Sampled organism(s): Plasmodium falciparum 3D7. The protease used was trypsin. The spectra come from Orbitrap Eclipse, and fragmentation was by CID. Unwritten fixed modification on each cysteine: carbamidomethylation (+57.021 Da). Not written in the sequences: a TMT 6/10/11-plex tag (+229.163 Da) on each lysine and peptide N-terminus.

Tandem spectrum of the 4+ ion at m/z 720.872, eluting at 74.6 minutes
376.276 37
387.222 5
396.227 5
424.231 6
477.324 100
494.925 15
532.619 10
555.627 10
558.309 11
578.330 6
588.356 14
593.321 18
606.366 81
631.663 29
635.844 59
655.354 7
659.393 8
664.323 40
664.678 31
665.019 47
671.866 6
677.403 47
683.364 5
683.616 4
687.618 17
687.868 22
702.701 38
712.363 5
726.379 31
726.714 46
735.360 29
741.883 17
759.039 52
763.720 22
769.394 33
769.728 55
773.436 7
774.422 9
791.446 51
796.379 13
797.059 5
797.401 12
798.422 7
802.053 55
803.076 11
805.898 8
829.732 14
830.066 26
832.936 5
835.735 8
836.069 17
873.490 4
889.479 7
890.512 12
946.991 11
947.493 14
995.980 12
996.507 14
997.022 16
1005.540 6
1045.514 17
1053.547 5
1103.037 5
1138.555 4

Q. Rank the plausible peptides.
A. ENSTHKDPDLS(+79.97)LDVNAETK
Reliability: near certain, 99%
Also possible: -

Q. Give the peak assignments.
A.
  376.276 y1
  387.222 y5-H2O²⁺
  396.227 y5²⁺
  424.231 b7³⁺
  477.324 y2
  494.925 b9³⁺
  532.619 b10³⁺
  578.330 b6²⁺
  588.356 y3-H2O
  606.366 y3
  635.844 b7²⁺
  659.393 y4-H2O
  664.323 b13³⁺
  677.403 y4
  735.360 b15³⁺
  741.883 b9²⁺
  759.039 b16³⁺
  773.436 y5-H2O
  774.422 y5-NH3
  791.446 y5
  798.422 b10²⁺
  802.053 b17³⁺
  805.898 y12²⁺
  832.936 b11-H3PO4²⁺
  835.735 b18³⁺
  836.069 b18³⁺+i
  873.490 y6-NH3
  889.479 b12-H3PO4²⁺
  890.512 y6
  946.991 b13-H3PO4²⁺
  947.493 b13-H3PO4²⁺+i
  995.980 b13²⁺
  1005.540 y7
  1045.514 b14²⁺
  1053.547 b15-H3PO4²⁺

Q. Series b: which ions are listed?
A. b6, b7, b9, b10, b13, b14, b15, b16, b17 and b18.

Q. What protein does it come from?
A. Erythrocyte membrane protein pfemp3 (PF3D7_1133200, Q8II32), residues 1274 to 1292.